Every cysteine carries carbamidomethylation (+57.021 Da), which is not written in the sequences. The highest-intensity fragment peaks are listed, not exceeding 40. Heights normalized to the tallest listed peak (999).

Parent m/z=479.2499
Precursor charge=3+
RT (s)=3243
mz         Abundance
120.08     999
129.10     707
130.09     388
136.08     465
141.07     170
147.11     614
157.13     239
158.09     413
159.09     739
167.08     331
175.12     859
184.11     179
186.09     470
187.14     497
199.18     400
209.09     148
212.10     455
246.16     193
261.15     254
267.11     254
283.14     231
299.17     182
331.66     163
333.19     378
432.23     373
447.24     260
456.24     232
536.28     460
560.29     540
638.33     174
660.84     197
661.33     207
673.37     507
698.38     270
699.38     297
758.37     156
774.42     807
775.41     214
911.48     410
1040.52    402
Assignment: PNAIEHTLQWAR, probability 99%
Molecular formula: C64H98N20O18
Monoisotopic mass: 1434.7368 Da
Explained intensity: 53%
Cleavages seen: 10 of 11
Protein match: Ubiquitin-like modifier-activating enzyme 1 (Uba1, Q02053)
Neutral mass: 1434.728 Da
Termini: one end was not made by the enzyme
Explained peaks: y1 at 175.12, y6 at 774.42, imm(W) at 159.09, y4 at 560.29, y5 at 673.37, int. NA at 186.09, b2 at 212.10, y1-NH3 at 158.09, y7 at 911.48, y8 at 1040.52, y3 at 432.23, y7-H2O++ at 447.24, int. EH at 267.11, y7++ at 456.24, b3 at 283.14, y11-NH3++ at 661.33, y11-H2O++ at 660.84, y2 at 246.16, int. NAI at 299.17, a2 at 184.11, b6++ at 331.66

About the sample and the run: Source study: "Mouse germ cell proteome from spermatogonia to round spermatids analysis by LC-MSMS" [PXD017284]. The sample comes from Mus musculus. Proteins were digested with trypsin. Tandem mass spectra were obtained on Q Exactive HF by means of HCD fragmentation.